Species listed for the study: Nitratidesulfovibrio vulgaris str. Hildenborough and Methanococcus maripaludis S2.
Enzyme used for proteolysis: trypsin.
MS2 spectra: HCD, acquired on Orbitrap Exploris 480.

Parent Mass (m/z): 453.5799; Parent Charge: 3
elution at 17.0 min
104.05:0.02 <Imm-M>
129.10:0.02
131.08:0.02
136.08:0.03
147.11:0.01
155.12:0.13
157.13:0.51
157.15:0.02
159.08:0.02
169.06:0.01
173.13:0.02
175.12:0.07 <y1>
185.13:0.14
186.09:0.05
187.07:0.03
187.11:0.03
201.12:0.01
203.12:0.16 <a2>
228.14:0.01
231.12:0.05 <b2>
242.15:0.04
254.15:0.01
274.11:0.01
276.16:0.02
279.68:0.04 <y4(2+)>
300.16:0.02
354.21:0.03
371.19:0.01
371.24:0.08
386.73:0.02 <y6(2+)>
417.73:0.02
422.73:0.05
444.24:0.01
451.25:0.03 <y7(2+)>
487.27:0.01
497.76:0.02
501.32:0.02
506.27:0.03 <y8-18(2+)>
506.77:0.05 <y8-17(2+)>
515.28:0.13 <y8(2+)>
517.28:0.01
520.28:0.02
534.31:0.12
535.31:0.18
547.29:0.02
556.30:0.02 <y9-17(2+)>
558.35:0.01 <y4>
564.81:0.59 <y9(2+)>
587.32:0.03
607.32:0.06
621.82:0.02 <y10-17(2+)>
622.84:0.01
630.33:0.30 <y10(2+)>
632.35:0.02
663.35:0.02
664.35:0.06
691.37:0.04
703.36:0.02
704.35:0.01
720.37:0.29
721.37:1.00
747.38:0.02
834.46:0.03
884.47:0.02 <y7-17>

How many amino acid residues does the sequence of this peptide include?
The peptide is 11 residues long.

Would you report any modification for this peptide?
No, there is none to report.

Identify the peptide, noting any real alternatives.
VMVQEVDRLNR, 0.99
Probable second peptide in the scan: ALGEYPVR (2+), giving 185.13 b2 | 242.15 b3 | 371.24 y3 | 534.31 y4 | 663.35 y5 | 720.37 y6